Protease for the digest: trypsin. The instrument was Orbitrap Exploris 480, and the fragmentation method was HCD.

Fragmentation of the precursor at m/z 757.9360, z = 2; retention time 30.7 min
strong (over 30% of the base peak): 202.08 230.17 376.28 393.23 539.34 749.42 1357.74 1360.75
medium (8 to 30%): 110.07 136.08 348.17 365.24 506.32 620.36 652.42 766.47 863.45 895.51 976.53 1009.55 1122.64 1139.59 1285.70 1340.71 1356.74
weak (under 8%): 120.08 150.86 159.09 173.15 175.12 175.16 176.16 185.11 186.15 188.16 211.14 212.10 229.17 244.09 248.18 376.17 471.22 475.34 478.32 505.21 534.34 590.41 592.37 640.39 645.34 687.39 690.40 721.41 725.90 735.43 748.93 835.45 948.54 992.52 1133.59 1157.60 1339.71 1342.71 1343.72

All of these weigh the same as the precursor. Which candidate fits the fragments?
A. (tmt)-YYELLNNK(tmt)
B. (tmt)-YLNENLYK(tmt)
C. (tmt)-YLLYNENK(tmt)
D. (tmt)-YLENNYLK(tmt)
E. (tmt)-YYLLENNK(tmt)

Which one? B, (tmt)-YLNENLYK(tmt). Matched b and y ions: 4 for A, 13 for B, 6 for C, 10 for D and 4 for E.

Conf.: 99%
Labelled peaks:
| m/z | ion |
|---|---|
| 376.28 | y1 |
| 539.34 | y2 |
| 652.42 | y3 |
| 766.47 | y4 |
| 895.51 | y5 |
| 1009.55 | y6 |
| 1122.64 | y7 |
| 393.23 | b1 |
| 506.32 | b2 |
| 620.36 | b3 |
| 863.45 | b5 |
| 976.53 | b6 |
| 1139.59 | b7 |
| 992.52 | y6-NH3 |
| 365.24 | a1 |
| 478.32 | a2 |
| 592.37 | a3 |
| 835.45 | a5 |
| 948.54 | a6 |
| 748.93 | precursor-H2O²⁺ |
| 244.09 | internal NE |
| 471.22 | internal LNEN |
| 136.08 | imm(Y) |
| 230.17 | tag ion |